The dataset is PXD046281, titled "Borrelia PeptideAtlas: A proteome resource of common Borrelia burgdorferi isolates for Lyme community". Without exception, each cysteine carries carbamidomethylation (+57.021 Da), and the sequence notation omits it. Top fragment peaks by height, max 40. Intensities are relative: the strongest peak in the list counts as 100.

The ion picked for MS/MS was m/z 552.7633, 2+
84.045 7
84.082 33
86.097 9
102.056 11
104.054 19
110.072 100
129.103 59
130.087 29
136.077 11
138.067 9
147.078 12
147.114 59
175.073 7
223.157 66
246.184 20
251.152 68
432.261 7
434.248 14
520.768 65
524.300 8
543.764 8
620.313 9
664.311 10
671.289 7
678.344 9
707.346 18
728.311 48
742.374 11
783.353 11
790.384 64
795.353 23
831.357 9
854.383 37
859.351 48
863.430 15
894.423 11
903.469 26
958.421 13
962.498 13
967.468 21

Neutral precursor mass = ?
1103.512 Da, the result of (m/z minus 1.00728) times 2.

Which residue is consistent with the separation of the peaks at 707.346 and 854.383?
Measured gap 147.037 versus residue mass 147.035: a match to methionine (M) with oxidation.

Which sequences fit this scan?
HLM[Oxidation]SGEGMVK (prob. 0.99)

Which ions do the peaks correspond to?
84.05,imm(E-H2O)
84.08,imm(K-NH3)
86.10,imm(L/I)
102.06,imm(E)
104.05,imm(M)
110.07,imm(H)
129.10,y1-H2O
130.09,y1-NH3
147.11,y1
223.16,a2
246.18,y2
251.15,b2
434.25,y4
520.77,prec-CH4SO++
543.76,prec-H2O++
620.31,y6
664.31,b7-CH4SO
671.29,b6
707.35,y7
728.31,b7
790.38,y8-CH4SO
795.35,b8-CH4SO
831.36,a8
854.38,y8
859.35,b8
894.42,b9-CH4SO
903.47,y9-CH4SO
958.42,b9
967.47,y9

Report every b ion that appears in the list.
b2, b6, b7, b8 and b9.